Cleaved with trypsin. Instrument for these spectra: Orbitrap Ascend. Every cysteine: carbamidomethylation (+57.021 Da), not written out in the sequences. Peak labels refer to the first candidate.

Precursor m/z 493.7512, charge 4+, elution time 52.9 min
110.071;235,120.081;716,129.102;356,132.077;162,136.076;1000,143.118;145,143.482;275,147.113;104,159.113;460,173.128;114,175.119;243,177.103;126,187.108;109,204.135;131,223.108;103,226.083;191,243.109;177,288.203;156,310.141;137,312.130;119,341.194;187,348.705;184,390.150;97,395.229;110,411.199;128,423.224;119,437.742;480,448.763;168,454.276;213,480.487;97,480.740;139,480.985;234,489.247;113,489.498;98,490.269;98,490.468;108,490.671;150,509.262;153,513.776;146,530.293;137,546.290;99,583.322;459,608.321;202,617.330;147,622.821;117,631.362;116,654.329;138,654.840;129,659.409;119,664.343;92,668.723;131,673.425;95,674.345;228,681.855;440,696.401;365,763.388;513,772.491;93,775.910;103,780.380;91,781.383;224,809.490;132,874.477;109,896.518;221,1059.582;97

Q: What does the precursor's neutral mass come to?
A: 1970.976 Da = 4 × (m/z − 1.00728).

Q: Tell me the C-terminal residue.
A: Lysine (K)

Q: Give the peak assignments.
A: 110.071 is imm(H) | 120.081 is imm(F) | 129.102 is y1-H2O | 136.076 is imm(Y) | 147.113 is y1 | 187.108 is y2-NH3 | 204.135 is y2 | 226.083 is b2-NH3 | 243.109 is b2 | 312.130 is b3-H2O | 341.194 is y3 | 348.705 is y6(2+) | 411.199 is b4-H2O | 448.763 is y8(2+) | 454.276 is y4 | 489.247 is p-H2O(4+) | 489.498 is p-NH3(4+) | 530.293 is y9(2+) | 583.322 is y5 | 608.321 is y11-H2O(2+) | 617.330 is y11(2+) | 681.855 is y12-H2O(2+) | 696.401 is y6 | 763.388 is y13-H2O(2+) | 809.490 is y7 | 896.518 is y8 | 1059.582 is y9

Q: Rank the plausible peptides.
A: NQSVYFSSYSLLELHGK
Probability correct: 0.99

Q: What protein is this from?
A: Zinc finger protein sdc-3 (sdc-3, P34706), residues 2087 to 2103.